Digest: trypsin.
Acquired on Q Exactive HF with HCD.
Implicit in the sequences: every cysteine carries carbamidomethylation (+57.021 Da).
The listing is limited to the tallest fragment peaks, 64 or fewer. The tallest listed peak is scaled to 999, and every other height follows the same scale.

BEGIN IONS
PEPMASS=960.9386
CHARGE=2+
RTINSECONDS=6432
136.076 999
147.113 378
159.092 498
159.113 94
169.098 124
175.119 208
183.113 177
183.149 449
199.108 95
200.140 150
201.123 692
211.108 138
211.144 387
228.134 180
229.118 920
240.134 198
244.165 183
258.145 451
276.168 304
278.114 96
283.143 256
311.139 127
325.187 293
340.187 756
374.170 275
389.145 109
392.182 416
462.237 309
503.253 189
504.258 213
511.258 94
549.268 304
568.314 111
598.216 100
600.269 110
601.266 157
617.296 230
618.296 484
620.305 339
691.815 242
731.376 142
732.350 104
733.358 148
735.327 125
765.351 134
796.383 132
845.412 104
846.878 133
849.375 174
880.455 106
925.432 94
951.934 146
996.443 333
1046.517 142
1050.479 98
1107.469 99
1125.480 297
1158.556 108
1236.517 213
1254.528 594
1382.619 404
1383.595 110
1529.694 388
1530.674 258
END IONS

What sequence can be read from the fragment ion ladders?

The precursor at m/z 960.9386 with charge 2+ has a neutral mass of 1919.863 Da.

y-ion ladder, read starting at the C-terminus, from H2O plus a proton (19.018):
y1 147.113: +128.095 = K
y3 462.237: +315.124 = a gap that could be E + W
y4 549.268: +87.031 = S
y5 620.305: +71.037 = A
y6 735.327: +115.022 = D
y7 849.375: +114.048 = N
y8 996.443: +147.068 = F
y9 1125.480: +129.037 = E
y10 1254.528: +129.048 = E
y11 1382.619: +128.091 = K
y12 1529.694: +147.075 = F
What is left from the last y ion to MH+: 391.18 = a gap of unknown composition

The b ladder begins at 1.007 (a proton) and is read from the N-terminus:
b2 229.118: +228.111 = a gap that could be D + L/I, or E + V, or M + P
b3 392.182: +163.064 = Y
b(n) 796.383: +404.201 = a gap of unknown composition
b(n) 925.432: +129.049 = E

Result: [gap 228.111]YFKEEFNDAS[gap 315.124]K, incomplete where a mass is shown.

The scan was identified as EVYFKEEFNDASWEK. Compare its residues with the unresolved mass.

The gap of 228.111 is EV, calculated 228.111.
The gap of 315.124 is WE, calculated 315.122.
Its calculated mass is 1919.858 Da, and the precursor gives 1919.863.

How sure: confident, 99%
Peak annotations: imm(Y) (136.08); y1 (147.11); imm(W) (159.09); a2 (201.12); b2-H2O (211.11); b2 (229.12); y2-H2O (258.15); int. YF-CO (283.14); int. YF (311.14); b3-H2O (374.17); b3 (392.18); y3 (462.24); y4 (549.27); y5 (620.31); y11++ (691.82); y6 (735.33); y12++ (765.35); b6 (796.38); y13++ (846.88); y7 (849.38); b7 (925.43); p-H2O++ (951.93); y8 (996.44); y9-H2O (1107.47); y9 (1125.48); y10-H2O (1236.52); y10 (1254.53); y11 (1382.62); y12 (1529.69)